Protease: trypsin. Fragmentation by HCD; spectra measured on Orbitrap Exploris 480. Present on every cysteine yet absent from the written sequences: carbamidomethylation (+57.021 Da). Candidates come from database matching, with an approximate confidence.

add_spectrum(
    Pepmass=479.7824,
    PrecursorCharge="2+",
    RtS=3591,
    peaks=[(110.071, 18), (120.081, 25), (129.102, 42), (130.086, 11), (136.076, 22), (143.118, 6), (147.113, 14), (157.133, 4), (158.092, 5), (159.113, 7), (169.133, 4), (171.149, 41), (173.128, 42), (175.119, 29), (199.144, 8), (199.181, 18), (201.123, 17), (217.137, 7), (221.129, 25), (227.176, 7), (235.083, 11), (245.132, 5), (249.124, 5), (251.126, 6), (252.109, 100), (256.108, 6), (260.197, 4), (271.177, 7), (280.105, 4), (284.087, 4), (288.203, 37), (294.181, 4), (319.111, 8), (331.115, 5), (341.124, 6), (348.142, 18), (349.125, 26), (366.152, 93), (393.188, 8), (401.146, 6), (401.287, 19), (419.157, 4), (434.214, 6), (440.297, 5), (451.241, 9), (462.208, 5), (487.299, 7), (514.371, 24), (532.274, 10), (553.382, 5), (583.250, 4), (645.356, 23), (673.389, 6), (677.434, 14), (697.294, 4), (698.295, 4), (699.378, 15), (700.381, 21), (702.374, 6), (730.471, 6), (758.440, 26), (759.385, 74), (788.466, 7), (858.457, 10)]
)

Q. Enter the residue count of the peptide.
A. Number of residues: 8.

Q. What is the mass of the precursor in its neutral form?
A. Using (m/z − 1.00728) × 2, the mass is 957.550 Da.

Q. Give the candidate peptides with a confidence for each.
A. SIILEDLR
Est. probability: 99%
Competing matches: none in contention

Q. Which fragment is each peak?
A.
158.092: y1-NH3
173.128: a2
175.119: y1
201.123: b2
271.177: y2-NH3
288.203: y2
532.274: y4
645.356: y5
758.440: y6

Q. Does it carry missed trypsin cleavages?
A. There are none.

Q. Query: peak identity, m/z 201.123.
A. m/z 201.123 is b2: the first 2 residues (SI), charge 1+.